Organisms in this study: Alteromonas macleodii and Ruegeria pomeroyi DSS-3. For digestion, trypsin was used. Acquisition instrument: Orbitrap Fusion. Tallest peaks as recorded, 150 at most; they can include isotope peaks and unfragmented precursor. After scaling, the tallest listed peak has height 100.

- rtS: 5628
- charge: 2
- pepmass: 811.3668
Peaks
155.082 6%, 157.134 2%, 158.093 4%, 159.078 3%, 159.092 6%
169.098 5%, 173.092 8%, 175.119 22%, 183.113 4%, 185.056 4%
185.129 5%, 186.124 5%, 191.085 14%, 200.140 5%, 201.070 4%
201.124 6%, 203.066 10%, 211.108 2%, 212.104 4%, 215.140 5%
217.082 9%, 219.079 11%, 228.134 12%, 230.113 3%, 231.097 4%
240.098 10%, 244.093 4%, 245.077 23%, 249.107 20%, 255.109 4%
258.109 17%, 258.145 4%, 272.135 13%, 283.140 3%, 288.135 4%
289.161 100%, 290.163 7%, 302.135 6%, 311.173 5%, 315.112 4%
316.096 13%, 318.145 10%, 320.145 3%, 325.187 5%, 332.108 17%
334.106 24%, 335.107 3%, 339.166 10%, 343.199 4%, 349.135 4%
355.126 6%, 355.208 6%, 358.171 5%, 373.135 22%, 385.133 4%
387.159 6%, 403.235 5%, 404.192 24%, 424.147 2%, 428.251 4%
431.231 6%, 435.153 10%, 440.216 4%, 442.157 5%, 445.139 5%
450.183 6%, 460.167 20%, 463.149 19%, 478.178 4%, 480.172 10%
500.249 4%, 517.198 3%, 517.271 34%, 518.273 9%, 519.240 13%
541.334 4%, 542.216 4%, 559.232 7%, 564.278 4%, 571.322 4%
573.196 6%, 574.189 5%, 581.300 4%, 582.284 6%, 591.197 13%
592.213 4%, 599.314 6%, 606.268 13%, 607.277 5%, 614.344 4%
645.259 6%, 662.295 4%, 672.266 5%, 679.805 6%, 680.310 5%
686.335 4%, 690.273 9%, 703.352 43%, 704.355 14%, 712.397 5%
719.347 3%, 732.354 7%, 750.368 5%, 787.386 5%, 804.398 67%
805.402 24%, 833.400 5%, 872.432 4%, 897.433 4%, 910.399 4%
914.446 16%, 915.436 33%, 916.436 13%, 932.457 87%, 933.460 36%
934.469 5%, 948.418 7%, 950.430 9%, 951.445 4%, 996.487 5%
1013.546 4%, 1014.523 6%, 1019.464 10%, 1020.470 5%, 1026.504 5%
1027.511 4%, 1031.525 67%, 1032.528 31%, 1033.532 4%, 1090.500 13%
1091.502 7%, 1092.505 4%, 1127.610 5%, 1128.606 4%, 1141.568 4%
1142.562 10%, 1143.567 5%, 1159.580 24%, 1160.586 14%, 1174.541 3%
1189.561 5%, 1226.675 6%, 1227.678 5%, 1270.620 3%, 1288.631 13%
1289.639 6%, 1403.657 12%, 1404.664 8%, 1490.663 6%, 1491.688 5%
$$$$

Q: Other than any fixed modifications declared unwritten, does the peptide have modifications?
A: Negative.

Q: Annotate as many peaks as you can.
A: 175.119 y_1, 289.161 y_2, 404.192 y_3, 517.271 y_4, 703.352 y_5, 804.398 y_6, 932.457 y_7, 1031.525 y_8, 1159.580 y_9, 1288.631 y_10, 1403.657 y_11, 219.079 b_2, 334.106 b_3, 463.149 b_4, 690.273 b_6, 158.093 y_1-NH3, 272.135 y_2-NH3, 387.159 y_3-NH3, 500.249 y_4-NH3, 914.446 y_7-H2O, 915.436 y_7-NH3, 1141.568 y_9-H2O, 1142.562 y_9-NH3, 1270.620 y_10-H2O, 201.070 b_2-H2O, 316.096 b_3-H2O, 445.139 b_4-H2O, 573.196 b_5-H2O, 672.266 b_6-H2O, 191.085 a_2, 435.153 a_4, 185.056 SD-H2O internal, 200.140 QV-CO internal, 203.066 SD internal, 212.104 QT-H2O internal, 217.082 DE-CO internal, 228.134 QV internal, 230.113 QT internal, 240.098 EQ-H2O internal, 245.077 DE internal, 258.109 EQ internal, 288.135 TW internal, 332.108 SDE internal, 355.126 DEQ-H2O internal, 373.135 DEQ internal, 460.167 SDEQ internal, 159.092 imm W, 290.163 y_2 M+1, 335.107 b_3 M+1, 518.273 y_4 M+1, 704.355 y_5 M+1, 805.402 y_6 M+1, 916.436 y_7-NH3 M+1, 933.460 y_7 M+1, 934.469 y_7 M+2, 1032.528 y_8 M+1, 1033.532 y_8 M+2, 1143.567 y_9-NH3 M+1, 1160.586 y_9 M+1, 1289.639 y_10 M+1, 1404.664 y_11 M+1

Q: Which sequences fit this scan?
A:
1. MSDEQVQTWLDNR	very high
Likely interfering peptide: GKEIINTSGLNVIAADNLSDGAEK/3 at m/z 810.42, with 186.124 b_2, 428.251 b_4, 519.240 y_5, 541.334 b_5, 606.268 y_6, 833.400 y_8, 1019.464 y_10, 1090.500 y_11, 1127.610 b_11, 1226.675 b_12